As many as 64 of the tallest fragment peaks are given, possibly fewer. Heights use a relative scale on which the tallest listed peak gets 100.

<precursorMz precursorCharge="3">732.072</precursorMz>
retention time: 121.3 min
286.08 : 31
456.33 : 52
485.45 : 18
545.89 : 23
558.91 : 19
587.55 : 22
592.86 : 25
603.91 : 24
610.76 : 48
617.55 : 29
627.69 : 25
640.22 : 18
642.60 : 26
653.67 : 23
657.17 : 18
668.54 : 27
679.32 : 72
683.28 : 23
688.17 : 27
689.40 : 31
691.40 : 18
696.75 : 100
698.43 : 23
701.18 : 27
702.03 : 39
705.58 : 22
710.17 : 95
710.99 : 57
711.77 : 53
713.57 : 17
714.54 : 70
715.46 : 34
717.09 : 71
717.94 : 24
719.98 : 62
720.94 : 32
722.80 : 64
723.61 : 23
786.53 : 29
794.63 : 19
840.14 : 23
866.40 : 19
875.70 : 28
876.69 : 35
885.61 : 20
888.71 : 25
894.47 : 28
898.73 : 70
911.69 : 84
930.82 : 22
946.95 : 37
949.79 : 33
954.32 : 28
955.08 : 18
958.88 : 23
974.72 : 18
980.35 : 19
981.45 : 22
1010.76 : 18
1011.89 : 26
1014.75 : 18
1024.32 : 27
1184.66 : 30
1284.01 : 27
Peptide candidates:
1. (+43.01)-ELIPRQQFEVPVQAAIGQK | good, 85%
2. something unlisted | speculative, 15%
Modified residues: carbamylation on the N-terminus; Theoretical neutral mass: 2193.1906 Da; Bond coverage: 8 of 18; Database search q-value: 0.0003; Protein match: Elongation factor 4 (lepA, P37949); Taxon: Bacillus subtilis; Stretches of unproven order: P4-E9, P11-Q13, I16-K19
Explained peaks: 911.69: y9, 898.73: y16 2+, 456.33: y9 2+, 286.08: b2, 1184.66: b9, 875.70: b15 2+, 642.60: b10 2+, 1011.89: y18 2+, 592.86: b9 2+, 840.14: b14 2+, 698.43: y7-NH3, 587.55: y6, 1010.76: y10

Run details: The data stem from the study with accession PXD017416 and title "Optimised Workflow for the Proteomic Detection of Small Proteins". This sample is of Bacillus subtilis subsp. subtilis str. 168 origin. Digestion of the proteins employed trypsin. Method used for fragmentation: CID. Fragment tolerance: 0.5 m/z.